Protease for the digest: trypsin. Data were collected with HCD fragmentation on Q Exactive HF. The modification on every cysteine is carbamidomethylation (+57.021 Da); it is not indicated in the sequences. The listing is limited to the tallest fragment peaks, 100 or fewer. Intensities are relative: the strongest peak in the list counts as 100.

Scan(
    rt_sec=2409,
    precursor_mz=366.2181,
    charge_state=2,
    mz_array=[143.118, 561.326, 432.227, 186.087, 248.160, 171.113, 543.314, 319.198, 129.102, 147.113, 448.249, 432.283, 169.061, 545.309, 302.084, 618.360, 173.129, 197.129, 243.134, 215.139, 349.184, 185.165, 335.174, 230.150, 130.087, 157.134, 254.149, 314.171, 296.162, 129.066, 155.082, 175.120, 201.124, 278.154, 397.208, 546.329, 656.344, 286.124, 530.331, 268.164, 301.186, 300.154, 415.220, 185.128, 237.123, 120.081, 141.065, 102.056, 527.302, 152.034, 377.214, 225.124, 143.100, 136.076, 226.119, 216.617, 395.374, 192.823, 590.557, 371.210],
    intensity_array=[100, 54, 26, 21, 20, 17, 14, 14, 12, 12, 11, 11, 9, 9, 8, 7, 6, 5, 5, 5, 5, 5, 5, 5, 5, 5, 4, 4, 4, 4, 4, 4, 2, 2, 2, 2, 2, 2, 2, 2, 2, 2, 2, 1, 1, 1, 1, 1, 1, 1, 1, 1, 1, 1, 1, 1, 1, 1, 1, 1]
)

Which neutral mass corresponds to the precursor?
730.422 Da = 2 × (m/z − 1.00728).

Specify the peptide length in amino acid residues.
7 residues.

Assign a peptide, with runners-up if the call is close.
{"GIELATK": 0.99}

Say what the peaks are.
147.11,y1
248.16,y2
319.20,y3
432.28,y4
561.33,y5
171.11,b2
300.15,b3
129.10,y1-H2O
130.09,y1-NH3
230.15,y2-H2O
301.19,y3-H2O
543.31,y5-H2O
143.12,a2
157.13,int(LA-CO)
185.13,int(LA)
215.14,int(IE-CO)
225.12,int(IE-H2O)
243.13,int(IE)
296.16,int(ELA-H2O)
314.17,int(ELA)
415.22,int(ELAT)
102.06,immonium E